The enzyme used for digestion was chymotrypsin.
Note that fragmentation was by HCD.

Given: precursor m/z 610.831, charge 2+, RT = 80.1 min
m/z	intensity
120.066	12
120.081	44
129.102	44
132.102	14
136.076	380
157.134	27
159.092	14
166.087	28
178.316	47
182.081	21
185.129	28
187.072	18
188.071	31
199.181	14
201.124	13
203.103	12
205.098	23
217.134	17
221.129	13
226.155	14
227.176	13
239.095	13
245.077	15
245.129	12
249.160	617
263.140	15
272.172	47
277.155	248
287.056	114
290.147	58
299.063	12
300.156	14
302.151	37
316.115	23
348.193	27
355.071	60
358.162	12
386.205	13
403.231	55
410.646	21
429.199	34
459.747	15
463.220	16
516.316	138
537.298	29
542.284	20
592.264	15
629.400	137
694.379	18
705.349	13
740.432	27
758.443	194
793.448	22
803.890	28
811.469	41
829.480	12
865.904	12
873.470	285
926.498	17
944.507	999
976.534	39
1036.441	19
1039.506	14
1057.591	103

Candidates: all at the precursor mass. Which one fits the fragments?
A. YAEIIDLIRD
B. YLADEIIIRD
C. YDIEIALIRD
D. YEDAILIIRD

Best fit: B

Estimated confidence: firm
Peak identities: imm. Y = 136.076 | internal-LA-CO = 157.134 | internal-LA = 185.129 | internal-AD = 187.072 | internal-II-CO = 199.181 | internal-II = 227.176 | internal-DE = 245.077 | a2 = 249.160 | b2 = 277.155 | y2 = 290.147 | internal-LAD = 300.156 | internal-ADE = 316.115 | b3 = 348.193 | internal-DEI = 358.162 | y3-NH3 = 386.205 | y3 = 403.231 | internal-LADE = 429.199 | b4 = 463.220 | y4 = 516.316 | b5 = 592.264 | y5 = 629.400 | b6 = 705.349 | y6-H2O = 740.432 | y6 = 758.443 | y7 = 873.470 | y8-H2O = 926.498 | y8 = 944.507 | y9 = 1057.591